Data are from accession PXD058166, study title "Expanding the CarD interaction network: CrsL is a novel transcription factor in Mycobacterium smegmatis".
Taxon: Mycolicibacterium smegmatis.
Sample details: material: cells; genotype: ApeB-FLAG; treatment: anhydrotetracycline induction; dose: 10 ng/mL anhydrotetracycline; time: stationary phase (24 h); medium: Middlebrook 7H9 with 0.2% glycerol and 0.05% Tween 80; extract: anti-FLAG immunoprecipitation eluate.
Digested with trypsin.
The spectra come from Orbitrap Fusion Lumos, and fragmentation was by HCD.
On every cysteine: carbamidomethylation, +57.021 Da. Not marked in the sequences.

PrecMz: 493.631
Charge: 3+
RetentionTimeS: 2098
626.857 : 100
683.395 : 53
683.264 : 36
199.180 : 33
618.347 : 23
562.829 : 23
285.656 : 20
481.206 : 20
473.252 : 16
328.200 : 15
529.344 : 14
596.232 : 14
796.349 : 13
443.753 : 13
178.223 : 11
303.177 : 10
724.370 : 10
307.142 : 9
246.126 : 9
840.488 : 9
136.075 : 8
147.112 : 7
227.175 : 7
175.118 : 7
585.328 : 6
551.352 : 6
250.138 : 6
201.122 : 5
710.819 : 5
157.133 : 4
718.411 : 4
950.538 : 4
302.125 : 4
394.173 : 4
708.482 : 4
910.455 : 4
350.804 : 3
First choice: LLQQRPVDLLGAR
Probability: 0.99
Molecular formula: C65H115N21O18
Monoisotopic mass: 1477.8729 Da
Backbone bonds with an ion: 7 of 12
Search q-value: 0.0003
Precursor neutral mass: 1477.871 Da
Order not shown by the fragments: Q4-R5, P6-D8, G11-A12
Interpreted peaks: {"y11 2+": 626.857, "y12 2+": 683.395, "a2": 199.180, "y11-NH3 2+": 618.347, "y10 2+": 562.829, "y5": 529.344, "y3": 303.177, "y8": 840.488, "b2": 227.175, "y1": 175.118, "b8": 950.538}
Further peaks fit a co-eluting peptide: CLKAPILSDSSCK, charge 3, m/z 493.58; its peaks: y1 147.112, y2 307.142, y3 394.173, b4 473.252, y4 481.206, y5 596.232, y6 683.264, y7 796.349